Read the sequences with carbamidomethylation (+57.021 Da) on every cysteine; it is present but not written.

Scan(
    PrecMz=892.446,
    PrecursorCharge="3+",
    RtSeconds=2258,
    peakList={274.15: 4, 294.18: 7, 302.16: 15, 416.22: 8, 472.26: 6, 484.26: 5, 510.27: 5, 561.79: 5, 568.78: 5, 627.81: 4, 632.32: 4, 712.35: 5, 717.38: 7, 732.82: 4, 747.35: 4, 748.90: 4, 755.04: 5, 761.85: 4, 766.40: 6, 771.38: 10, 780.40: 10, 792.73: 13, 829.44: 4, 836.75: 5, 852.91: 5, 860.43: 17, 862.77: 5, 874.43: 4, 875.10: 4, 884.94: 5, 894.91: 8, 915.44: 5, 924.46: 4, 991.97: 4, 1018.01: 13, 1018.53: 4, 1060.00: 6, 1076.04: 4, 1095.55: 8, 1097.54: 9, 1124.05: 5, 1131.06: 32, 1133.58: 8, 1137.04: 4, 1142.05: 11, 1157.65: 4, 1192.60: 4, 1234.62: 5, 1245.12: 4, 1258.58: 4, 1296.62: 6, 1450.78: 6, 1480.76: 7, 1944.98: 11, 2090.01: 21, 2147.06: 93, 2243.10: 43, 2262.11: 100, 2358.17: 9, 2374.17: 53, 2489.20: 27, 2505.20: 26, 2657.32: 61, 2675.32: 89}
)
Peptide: GIMLNGGSVQHMSQLTQQEKDVFK
Confidence: probable, 90%
Could also be: none in contention
Modified residues: none; Elemental formula: C114H187N33O37S2; Calculated mass: 2674.3207 Da; Explained intensity: 48%; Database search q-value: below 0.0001; Precursor neutral mass: 2674.316 Da
Fragment matches: 294.18 (y2), 302.16 (b3), 472.26 (int. IMLN), 561.79 (y9++), 712.35 (b8-H2O), 717.38 (y12-NH3++), 829.44 (b9), 915.44 (y15-NH3++), 1076.04 (b20-NH3++), 1131.06 (y20++), 1142.05 (b21++), 2090.01 (y18), 2147.06 (y19), 2243.10 (y20-H2O), 2374.17 (y21), 2505.20 (y22), 2675.32 (precursor)

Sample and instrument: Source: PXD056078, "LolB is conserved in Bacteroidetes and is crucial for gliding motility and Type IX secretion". Sampled organism(s): Flavobacterium johnsoniae. Digestion protease: trypsin. The instrument in this experiment was timsTOF Pro.